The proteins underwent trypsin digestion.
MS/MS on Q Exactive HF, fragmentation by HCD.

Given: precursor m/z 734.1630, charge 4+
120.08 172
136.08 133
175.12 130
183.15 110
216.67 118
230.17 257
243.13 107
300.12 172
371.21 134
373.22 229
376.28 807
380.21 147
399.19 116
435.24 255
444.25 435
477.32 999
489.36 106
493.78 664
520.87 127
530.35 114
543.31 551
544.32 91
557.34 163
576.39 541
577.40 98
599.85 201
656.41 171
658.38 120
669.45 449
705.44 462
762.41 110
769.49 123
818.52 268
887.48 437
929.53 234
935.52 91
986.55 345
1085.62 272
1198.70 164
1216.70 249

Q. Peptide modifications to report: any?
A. Yes. What should be reported: a TMT 6/10/11-plex tag on the N-terminus, oxidation on M14 and a TMT 6/10/11-plex tag on K23.

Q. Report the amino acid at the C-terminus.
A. K, that is, lysine.

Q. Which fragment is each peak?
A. 376.28 is y1 +K(tmt), 477.32 is y2 +T, 576.39 is y3 +V, 705.44 is y4 +E, 818.52 is y5 +L, 1216.70 is y9, 658.38 is b4, 887.48 is b6 +TQ, 986.55 is b7 +V, 1085.62 is b8 +V, 1198.70 is b9 +L, 599.85 is y9-H2O 2+, 243.13 is int(LE), 300.12 is int(PSD), 399.19 is int(PSDV), 230.17 is whole tag

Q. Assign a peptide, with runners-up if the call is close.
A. (tmt)-LNSNTQVVLLSATM(ox)PSDVLEVTK(tmt) (99%)

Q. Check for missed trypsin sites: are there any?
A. No, none.

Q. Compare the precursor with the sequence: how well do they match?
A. Taking 734.1622 as the calculated m/z, the error equals +1.1 ppm.